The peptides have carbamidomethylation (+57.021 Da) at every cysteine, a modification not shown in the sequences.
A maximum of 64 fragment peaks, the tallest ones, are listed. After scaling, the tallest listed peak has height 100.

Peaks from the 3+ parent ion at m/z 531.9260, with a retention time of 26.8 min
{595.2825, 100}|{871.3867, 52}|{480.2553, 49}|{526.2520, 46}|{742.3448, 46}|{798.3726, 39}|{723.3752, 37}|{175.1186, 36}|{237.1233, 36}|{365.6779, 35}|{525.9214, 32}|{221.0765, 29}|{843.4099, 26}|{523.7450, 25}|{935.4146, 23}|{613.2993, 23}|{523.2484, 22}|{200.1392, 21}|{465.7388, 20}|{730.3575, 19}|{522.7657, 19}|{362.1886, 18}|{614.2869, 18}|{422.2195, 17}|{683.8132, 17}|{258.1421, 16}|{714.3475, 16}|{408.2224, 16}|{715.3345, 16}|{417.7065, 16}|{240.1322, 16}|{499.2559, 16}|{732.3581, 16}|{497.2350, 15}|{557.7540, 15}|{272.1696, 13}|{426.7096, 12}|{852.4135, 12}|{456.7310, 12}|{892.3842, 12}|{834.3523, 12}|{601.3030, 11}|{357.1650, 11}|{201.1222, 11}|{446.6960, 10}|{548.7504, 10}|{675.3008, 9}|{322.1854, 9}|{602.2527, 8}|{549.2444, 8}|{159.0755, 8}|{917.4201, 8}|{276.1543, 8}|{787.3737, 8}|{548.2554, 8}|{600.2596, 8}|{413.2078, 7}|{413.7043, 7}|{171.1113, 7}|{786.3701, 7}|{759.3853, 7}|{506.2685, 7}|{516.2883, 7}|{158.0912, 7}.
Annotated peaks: {"175.1186": "y1 +R", "322.1854": "y2 +F", "480.2553": "y4 +SA", "595.2825": "y5 +D", "723.3752": "y6 +K", "362.1886": "y6(2+)", "852.4135": "y7 +E", "426.7096": "y7(2+)", "548.2554": "y9(2+) +NE", "683.8132": "y11(2+) +RD", "499.2559": "b4", "613.2993": "b5 +N", "742.3448": "b6 +E", "871.3867": "b7 +E", "557.7540": "b9(2+) +KD", "158.0912": "y1-17", "417.7065": "y7-18(2+)", "675.3008": "y11-17(2+)", "548.7504": "b9-18(2+)", "549.2444": "b9-17(2+)", "200.1392": "a2", "714.3475": "a6", "525.9214": "parent-18(3+)", "526.2520": "parent-17(3+)", "159.0755": "int. SA", "240.1322": "int. EK-18", "258.1421": "int. EK"}
Peptide candidates:
#1 NIRDNEEKDSAFR, 99%
Modified residues: none
Chemical formula: C65H104N22O25
Theoretical neutral mass: 1592.7543 Da
Mass error: +1.2 ppm
Intensity explained: 53%
Cleavages seen: 9 of 12
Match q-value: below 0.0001
Order not shown by the fragments: N1-I2, R3-D4, S10-A11

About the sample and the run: The sample was taken from Cricetulus griseus. The peptides come from proteins digested with trypsin. Tandem mass spectra were obtained on Orbitrap Eclipse by means of HCD fragmentation.